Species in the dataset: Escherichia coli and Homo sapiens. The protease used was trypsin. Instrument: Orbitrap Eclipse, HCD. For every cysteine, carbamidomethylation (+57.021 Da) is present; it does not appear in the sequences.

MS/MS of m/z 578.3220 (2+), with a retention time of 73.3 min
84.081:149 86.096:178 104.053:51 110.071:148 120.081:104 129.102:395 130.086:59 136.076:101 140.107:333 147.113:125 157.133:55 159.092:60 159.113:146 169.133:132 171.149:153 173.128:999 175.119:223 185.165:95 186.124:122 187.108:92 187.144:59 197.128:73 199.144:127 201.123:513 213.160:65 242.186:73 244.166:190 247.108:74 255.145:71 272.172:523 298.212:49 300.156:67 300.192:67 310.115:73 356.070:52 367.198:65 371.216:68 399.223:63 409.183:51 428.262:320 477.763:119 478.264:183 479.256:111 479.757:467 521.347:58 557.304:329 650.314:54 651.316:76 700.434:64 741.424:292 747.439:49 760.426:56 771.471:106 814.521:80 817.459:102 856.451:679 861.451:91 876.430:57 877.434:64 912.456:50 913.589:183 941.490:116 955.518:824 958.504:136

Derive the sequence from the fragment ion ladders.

The precursor sits at m/z 578.3220 with charge 2+, so the neutral mass is 1154.629 Da.

y series, reading in from the C-terminus, initial value water plus a proton (19.018):
y1 175.119: +156.101 = R
y2 272.172: +97.053 = P
y? 428.262: +156.090 = possibly R, or G + V (order not shown)
y? 557.304: +129.042 = E
y? 741.424: +184.120 = possibly A + L/I (order not shown)
y? 856.451: +115.027 = D
y? 955.518: +99.067 = V
Last y ion to whole peptide (MH+): 200.12 = possibly L/I + S, or T + V (order not shown)

b fragments, read from the N-terminus, starting with one proton (1.007):
b2 201.123: +200.116 = possibly L/I + S, or T + V (order not shown)
b3 300.192: +99.069 = V

Sequence with mass gaps: (200.116 Da)VD(184.120 Da)E(156.090 Da)PR.

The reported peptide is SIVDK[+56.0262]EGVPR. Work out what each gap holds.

200.116 Da is SI, whose residues add up to 200.116.
184.120 Da is K[+56.0262], whose residues add up to 184.121.
156.090 Da is GV, whose residues add up to 156.090.
Its calculated mass is 1154.630 Da, and the precursor gives 1154.629.

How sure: 90%
Fragment ions: {"86.10": "L/I immonium", "169.13": "internal VP-CO", "173.13": "a2", "175.12": "y1", "185.17": "internal IV-CO", "197.13": "internal VP", "201.12": "b2", "213.16": "internal IV", "255.15": "y2-NH3", "272.17": "y2", "300.16": "internal DK[+56.0262]", "300.19": "b3", "371.22": "y6++", "399.22": "internal VDK[+56.0262]", "428.26": "y4", "478.26": "y8++", "557.30": "y5", "741.42": "y6", "856.45": "y7", "955.52": "y8"}